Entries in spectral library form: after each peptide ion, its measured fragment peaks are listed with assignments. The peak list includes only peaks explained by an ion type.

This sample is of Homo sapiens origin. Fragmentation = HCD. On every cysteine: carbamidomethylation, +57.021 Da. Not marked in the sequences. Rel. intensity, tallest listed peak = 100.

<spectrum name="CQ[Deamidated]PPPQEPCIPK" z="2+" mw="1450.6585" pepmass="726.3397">
<mz>533.274 244.166 581.800 968.488 1065.541 1162.593 484.747 290.081 614.334 549.266 129.102 272.070 147.113 226.155 195.113 709.302 371.175 355.162 167.118 743.375 273.054</mz>
<intensity>100 55 52 42 37 28 26 25 22 15 12 8 8 7 7 6 6 6 5 5 5</intensity>
<annotation>"y9 2+" "y2" "y10 2+" "y8" "y9" "y10" "y8 2+" "b2" "y5" "int. PPPQE" "y1-H2O" "b2-H2O" "y1" "y2-H2O" "int. PP" "b6" "int. PCI" "int. PQE" "int. PP-CO" "y6" "b2-NH3"</annotation>
</spectrum>
Probability: 99%

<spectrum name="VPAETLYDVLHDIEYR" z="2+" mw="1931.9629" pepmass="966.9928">
<mz>1322.635 1159.574 1044.553 945.477 832.400 338.182 695.337 298.138 580.309 917.456 1435.705 889.435 498.256 399.188 169.133 175.119</mz>
<intensity>100 81 70 67 65 62 55 52 32 32 25 18 17 16 11 11</intensity>
<annotation>"y10" "y9" "y8" "y7" "y6" "y2" "y5" "int. PAE" "y4" "y15 2+" "y11" "b8" "b5" "int. PAET" "a2" "y1"</annotation>
</spectrum>
Probability: 99%

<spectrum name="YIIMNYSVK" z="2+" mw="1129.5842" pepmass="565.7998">
<mz>249.160 854.444 136.076 741.360 277.155 610.320 333.213 967.529 496.277 359.175 147.113 347.135 217.137 246.091 278.114 409.154 246.182 245.132 836.437 129.102 522.238 250.119 365.146 496.188 130.087 390.241</mz>
<intensity>100 90 72 38 25 16 10 7 7 6 5 4 4 4 3 3 3 2 2 2 2 2 2 2 2 2</intensity>
<annotation>"a2" "y7" "Y immonium" "y6" "b2" "y5" "y3" "y8" "y4" "int. IMN" "y1" "int. NYS-H2O" "int. IM-CO" "int. MN" "int. NY" "int. MNY" "y2" "int. IM" "y7-H2O" "y1-H2O" "int. IMNY" "int. NY-CO" "int. NYS" "int. MNYS" "y1-NH3" "b3"</annotation>
</spectrum>
Probability: 99%

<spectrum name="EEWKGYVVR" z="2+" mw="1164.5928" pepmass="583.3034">
<mz>593.339 159.091 721.432 175.118 231.097 907.512 259.091 136.076 102.055 536.317 241.082 373.257 315.182 361.223 574.297 257.160 454.261 320.160 274.188 158.091 112.087 612.270</mz>
<intensity>100 96 38 30 21 19 15 13 11 10 9 9 8 7 7 6 6 5 5 4 2 2</intensity>
<annotation>"y5" "W immonium" "y6" "y1" "a2" "y7" "b2" "Y immonium" "a1" "y4" "b2-H2O" "y3" "int. WK" "y6 2+" "precursor-H2O 2+" "y2-NH3" "y7 2+" "int. GYV" "y2" "y1-NH3" "R-NH3 immonium" "b5-H2O"</annotation>
</spectrum>
Probability: 99%

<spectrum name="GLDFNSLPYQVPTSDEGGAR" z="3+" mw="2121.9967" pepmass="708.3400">
<mz>889.399 445.204 389.182 792.347 988.465 489.243 691.296 120.081 233.128 360.198 136.076 488.250 171.113 143.118 286.140 871.389 261.123 688.826 199.107 730.341 747.371 175.119 229.119 1135.542 729.354 292.129 201.124 494.743 262.120 634.275 183.112 181.098</mz>
<intensity>100 28 28 13 11 11 11 10 9 8 8 8 7 7 7 6 5 5 5 5 3 3 2 2 2 2 2 2 2 1 1 1</intensity>
<annotation>"y9" "y9 2+" "int. PYQ" "y8" "y10" "y5" "y7" "F immonium" "int. PY-CO" "y4" "Y immonium" "int. PYQV" "b2" "a2" "b3" "y9-H2O" "int. PY" "y13 2+" "int. PT" "b7-NH3" "b7" "y1" "int. LD" "b10" "b7-H2O" "int. YQ" "int. SL" "y10 2+" "int. FN" "b6" "int. SL-H2O" "int. PT-H2O"</annotation>
</spectrum>
Probability: 99%